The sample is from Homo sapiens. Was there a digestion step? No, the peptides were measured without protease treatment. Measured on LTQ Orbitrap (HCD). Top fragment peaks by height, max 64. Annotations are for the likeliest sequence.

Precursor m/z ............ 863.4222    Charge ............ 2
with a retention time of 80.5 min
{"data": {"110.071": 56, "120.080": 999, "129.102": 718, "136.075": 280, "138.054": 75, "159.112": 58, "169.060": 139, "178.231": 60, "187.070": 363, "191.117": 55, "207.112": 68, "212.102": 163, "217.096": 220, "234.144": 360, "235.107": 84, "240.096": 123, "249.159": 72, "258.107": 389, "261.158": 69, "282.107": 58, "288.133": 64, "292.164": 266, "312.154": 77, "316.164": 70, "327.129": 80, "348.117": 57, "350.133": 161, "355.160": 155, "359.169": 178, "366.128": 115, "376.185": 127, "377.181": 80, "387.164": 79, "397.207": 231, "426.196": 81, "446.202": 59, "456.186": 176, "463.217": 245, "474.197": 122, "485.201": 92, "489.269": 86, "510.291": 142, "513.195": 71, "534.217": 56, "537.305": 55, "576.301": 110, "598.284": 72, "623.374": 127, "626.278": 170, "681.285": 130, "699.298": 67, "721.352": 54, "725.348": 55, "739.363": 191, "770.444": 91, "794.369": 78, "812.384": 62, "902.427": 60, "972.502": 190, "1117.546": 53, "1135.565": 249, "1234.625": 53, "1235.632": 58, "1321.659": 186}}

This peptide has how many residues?
It has 15 residues.

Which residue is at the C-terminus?
Serine, i.e. S.

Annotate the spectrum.
234.144 is y2+ | 397.207 is y3+ | 510.291 is y4+ | 623.374 is y5+ | 770.444 is y6+ | 972.502 is y8+ | 1135.565 is y9+ | 1234.625 is y10+ | 1321.659 is y11+ | 187.070 is b2+ | 258.107 is b3+ | 1117.546 is y9-H2O+ | 169.060 is b2-H2O+ | 240.096 is b3-H2O+ | 387.164 is b4-H2O+ | 474.197 is b5-H2O+ | 207.112 is FS-CO internal | 217.096 is FS-H2O internal | 235.107 is FS internal | 261.158 is FL internal | 292.164 is YK internal | 348.117 is YSD-H2O internal | 350.133 is SDF internal | 366.128 is YSD internal | 376.185 is DFL internal | 463.217 is SDFL internal | 489.269 is DFLL internal | 513.195 is YSDF internal | 537.305 is FLLY internal | 120.080 is imm(F) | 136.075 is imm(Y) | 1235.632 is y10+ isotope

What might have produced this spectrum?
EGAFSVYSDFLLYKS - firm

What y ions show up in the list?
y2, y3, y4, y5, y6, y8, y9, y10 and y11.

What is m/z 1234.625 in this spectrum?
That's y10+ at m/z 1234.625, in other words the last 10 residues (VYSDFLLYKS), charge 1+.

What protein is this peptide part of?
Cathepsin B (CTSB, P07858), residues 250 to 264.

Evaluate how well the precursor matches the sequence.
The calculated m/z comes out at 863.4222, for an error of +0.1 ppm.